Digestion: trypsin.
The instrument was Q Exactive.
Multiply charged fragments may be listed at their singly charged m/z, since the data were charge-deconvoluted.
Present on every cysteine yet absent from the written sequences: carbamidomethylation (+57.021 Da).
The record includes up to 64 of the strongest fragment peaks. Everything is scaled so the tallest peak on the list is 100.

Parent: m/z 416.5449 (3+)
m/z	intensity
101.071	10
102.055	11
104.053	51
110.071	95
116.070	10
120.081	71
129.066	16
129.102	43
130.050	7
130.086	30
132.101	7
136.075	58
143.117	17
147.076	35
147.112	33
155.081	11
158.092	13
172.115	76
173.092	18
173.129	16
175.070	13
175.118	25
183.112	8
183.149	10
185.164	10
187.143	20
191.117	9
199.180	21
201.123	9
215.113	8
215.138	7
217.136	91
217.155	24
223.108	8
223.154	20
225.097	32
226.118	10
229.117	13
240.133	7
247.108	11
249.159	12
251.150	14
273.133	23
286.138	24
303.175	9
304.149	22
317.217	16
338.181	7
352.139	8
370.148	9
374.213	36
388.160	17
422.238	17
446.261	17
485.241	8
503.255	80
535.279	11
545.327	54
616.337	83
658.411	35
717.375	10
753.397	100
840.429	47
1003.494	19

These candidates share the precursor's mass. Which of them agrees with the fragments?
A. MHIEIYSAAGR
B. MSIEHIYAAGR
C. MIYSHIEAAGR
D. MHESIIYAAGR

C, which is MIYSHIEAAGR. In terms of matched b and y ions, the counts are 3 for A, 3 for B, 8 for C and 3 for D.

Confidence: almost certain
Fragment annotation: 753.397 [y7]; 110.071 [immonium H]; 217.136 [a2]; 616.337 [y6]; 503.255 [y5]; 136.075 [immonium Y]; 104.053 [immonium M]; 840.429 [y8]; 374.213 [y4]; 225.097 [SH internal]; 175.118 [y1]; 223.154 [HI-CO internal]; 1003.494 [y9]; 388.160 [YSH internal]; 129.066 [AG internal]; 251.150 [HI internal]; 158.092 [y1-NH3]; 102.055 [immonium E]; 101.071 [AG-CO internal]; 370.148 [YSH-H2O internal]; 303.175 [y3]; 485.241 [y5-H2O]; 215.113 [y2-NH3]; 338.181 [SHI internal]